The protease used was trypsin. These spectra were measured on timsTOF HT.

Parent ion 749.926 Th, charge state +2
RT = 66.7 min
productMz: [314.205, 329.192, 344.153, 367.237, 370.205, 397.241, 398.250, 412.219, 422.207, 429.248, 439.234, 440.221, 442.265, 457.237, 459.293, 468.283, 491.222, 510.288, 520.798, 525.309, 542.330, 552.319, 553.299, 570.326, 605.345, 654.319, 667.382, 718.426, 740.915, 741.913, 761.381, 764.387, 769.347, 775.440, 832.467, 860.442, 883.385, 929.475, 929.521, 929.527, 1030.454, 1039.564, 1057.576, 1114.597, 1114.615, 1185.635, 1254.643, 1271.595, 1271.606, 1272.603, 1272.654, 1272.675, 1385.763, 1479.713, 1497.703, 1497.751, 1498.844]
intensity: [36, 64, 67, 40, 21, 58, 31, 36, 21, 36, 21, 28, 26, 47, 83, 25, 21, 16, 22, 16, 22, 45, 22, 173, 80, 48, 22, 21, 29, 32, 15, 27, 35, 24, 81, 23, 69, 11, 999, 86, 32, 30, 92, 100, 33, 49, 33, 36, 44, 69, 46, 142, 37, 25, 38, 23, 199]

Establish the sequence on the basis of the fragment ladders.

Converting the precursor at m/z 749.926 (2+) to neutral mass gives 1497.837 Da.

The y ladder begins at 19.018 (water plus a proton) and is read from the C-terminus:
y? 329.192: +310.174 = a stretch of undetermined residues
y? 605.345: +276.153 = a gap, perhaps L/I + Y
y? 718.426: +113.081 = L/I
y? 775.440: +57.014 = G
y? 832.467: +57.027 = G
y? 929.521: +97.054 = P
y? 1057.576: +128.055 = Q
y? 1114.597: +57.021 = G
y? 1185.635: +71.038 = A
y? 1272.675: +87.040 = S
y? 1385.763: +113.088 = L/I
Delta mass, final y ion to intact peptide (MH+): 113.08 = L/I

b-ion series, N-terminus onward, starting at 1.007 (a proton):
b? 314.205: +313.198 = a stretch of undetermined residues
b? 442.265: +128.060 = a gap, perhaps Q, or A + G
b? 570.326: +128.061 = Q
b? 667.382: +97.056 = P

Combined: LLSAGQPGGL[gap 276.153][gap 310.174]. These steps give only the mass of each gap. L is written for L/I.

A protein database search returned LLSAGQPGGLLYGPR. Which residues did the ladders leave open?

- LY: calculated 276.147, observed 276.153
- GPR: calculated 310.175, observed 310.174
Total: 1497.830 Da calculated, 1497.837 Da from the precursor.

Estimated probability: 0.99
Fragment annotation: 929.521 y9, 1498.844 p, 570.326 b6, 1272.675 y13, 1114.597 y11, 1057.576 y10, 832.467 y8, 605.345 y5, 329.192 y3, 1185.635 y12, 552.319 b6-H2O, 367.237 b4-H2O, 1385.763 y14, 314.205 b3, 1254.643 y13-H2O, 740.915 p-H2O++, 764.387 b9-NH3, 442.265 b5, 775.440 y7, 542.330 a6, 667.382 b7, 553.299 b6-NH3, 718.426 y6